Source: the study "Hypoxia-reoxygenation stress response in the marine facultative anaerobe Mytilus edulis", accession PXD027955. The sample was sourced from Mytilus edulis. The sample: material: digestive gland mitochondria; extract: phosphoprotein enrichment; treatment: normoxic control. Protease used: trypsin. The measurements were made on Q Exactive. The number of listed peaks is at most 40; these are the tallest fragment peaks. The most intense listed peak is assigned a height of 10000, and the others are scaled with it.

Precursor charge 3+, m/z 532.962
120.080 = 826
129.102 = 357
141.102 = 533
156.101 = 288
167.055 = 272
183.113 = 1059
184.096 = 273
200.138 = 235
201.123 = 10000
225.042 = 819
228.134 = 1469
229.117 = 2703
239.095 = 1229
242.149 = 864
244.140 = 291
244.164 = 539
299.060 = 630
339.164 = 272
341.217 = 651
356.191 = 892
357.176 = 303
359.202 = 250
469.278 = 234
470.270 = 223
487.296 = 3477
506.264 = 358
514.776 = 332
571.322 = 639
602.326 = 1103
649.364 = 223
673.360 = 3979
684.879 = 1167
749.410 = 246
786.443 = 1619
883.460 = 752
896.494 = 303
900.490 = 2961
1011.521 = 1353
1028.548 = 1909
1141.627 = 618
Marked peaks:
- 129.102: y1-H2O
- 200.138: internal NI-CO
- 201.123: a2
- 228.134: internal NI
- 229.117: b2
- 242.149: internal IQ
- 244.140: internal SR
- 244.164: y2
- 339.164: b4-H2O
- 341.217: internal VIQ
- 356.191: internal IQN
- 357.176: b4
- 469.278: internal IQNI
- 470.270: y4-NH3
- 487.296: y4
- 506.264: y9-NH3++
- 514.776: y9++
- 571.322: y10++
- 602.326: y5
- 649.364: y12++
- 673.360: y6
- 684.879: y13++
- 786.443: y7
- 883.460: y8-NH3
- 900.490: y8
- 1011.521: y9-NH3
- 1028.548: y9
- 1141.627: y10
Best hit: DLAGVIQNIADSRPK
Confidence: 99%
Other contenders: nothing close
Matched intensity: 85%
Bonds covered: 11 of 14
Protein: Adk (MEDL_53731, A0A8S3U7C8)
Taxon: Mytilus edulis
Neutral mass: 1595.864 Da